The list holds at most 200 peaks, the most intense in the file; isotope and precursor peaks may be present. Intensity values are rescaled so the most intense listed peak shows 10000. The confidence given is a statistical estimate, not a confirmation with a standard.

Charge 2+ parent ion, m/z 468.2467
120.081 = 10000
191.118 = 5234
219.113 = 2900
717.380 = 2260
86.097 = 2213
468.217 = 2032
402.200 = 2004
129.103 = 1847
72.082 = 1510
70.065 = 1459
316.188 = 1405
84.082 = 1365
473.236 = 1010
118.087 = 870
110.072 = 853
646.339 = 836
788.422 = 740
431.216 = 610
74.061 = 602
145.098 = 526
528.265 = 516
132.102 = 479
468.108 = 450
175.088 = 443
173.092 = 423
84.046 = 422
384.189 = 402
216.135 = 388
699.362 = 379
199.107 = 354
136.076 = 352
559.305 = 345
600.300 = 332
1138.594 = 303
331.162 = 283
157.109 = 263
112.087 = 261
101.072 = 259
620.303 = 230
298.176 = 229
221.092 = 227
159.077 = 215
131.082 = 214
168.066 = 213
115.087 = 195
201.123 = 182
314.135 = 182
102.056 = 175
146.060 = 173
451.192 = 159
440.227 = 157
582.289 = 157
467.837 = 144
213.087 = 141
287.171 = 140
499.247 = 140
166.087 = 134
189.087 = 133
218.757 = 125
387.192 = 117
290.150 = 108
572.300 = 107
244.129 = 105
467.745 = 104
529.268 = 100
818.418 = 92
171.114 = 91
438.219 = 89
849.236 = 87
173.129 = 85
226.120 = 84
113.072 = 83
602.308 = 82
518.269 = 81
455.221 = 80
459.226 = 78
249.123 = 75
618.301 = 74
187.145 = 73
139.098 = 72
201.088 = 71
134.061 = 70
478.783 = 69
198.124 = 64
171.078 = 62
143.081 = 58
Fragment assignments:
70.065 Imm-P
72.082 Imm-V
74.061 Imm-T
84.082 Imm-K-NH3
115.087 int(AA-CO)
118.087 y1
120.081 Imm-F
131.082 int(AS-CO)
143.081 int(AA)
159.077 int(AS)
171.114 int(PT-CO)
191.118 a2
198.124 int(SK-H2O)
199.107 int(PT)
201.123 y2-H2O
213.087 int(DP)
216.135 int(SK)
219.113 b2
244.129 int(KD)
287.171 int(ASK)
290.150 b3
298.176 y3-H2O
314.135 int(DPT)
316.188 y3
331.162 int(SKD)
402.200 int(ASKD)
431.216 y4
559.305 y5
620.303 b6
646.339 y6
699.362 y7-H2O
717.380 y7
788.422 y8
Top hit: FAASKDPTV
How sure: firm, 99%
Mods: none | Elemental formula: C42H66N10O14 | Calculated mass: 934.4760 Da | Explained intensity: 68% | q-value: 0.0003 | Source protein: General transcription factor 3C polypeptide 4 (GTF3C4, Q9UKN8) | Neutral mass: 934.479 Da

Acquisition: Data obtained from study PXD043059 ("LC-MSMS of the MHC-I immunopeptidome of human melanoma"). Sample organism: Homo sapiens. Experimental condition: extract: MHC class I immunoprecipitated peptides. No digest: the peptides were measured without adding a protease. Source instrument: orbitrap.